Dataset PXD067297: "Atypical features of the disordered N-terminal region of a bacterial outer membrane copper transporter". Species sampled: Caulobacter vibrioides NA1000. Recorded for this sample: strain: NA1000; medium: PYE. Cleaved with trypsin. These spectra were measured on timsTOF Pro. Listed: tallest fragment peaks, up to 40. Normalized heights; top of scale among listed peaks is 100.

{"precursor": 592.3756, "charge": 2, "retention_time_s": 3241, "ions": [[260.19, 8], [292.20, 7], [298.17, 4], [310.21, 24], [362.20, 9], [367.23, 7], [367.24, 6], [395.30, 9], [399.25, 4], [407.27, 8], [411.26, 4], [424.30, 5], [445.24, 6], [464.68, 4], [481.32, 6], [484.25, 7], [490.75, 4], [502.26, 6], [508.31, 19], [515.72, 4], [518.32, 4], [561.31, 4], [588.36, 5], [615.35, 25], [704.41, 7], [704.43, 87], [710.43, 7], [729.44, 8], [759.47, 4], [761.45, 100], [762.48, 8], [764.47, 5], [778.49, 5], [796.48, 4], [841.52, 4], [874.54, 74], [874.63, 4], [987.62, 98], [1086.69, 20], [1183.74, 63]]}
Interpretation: PVLLGPVTFLK (prob. 0.99)
Molecular formula: C59H98N12O13
Calculated monoisotopic mass: 1182.7376 Da
Precursor error: -0.8 ppm
Intensity explained: 78%
Protein match: 5-methyltetrahydropteroyltriglutamate--homocysteine methyltransferase (metE, Q9AAW1)
Location: 174-184
Species: Caulobacter vibrioides
Residues the ladder does not order: P6-V7, L10-K11
Fragment assignments:
761.45: y7+
987.62: y9+
704.43: y6+
874.54: y8+
1183.74: precursor+
310.21: b3+
1086.69: y10+
508.31: y4+
362.20: internal TFL
260.19: y2+
407.27: y3+
292.20: b3-H2O+
445.24: internal PVTF
367.24: internal LGPV
759.47: b8-H2O+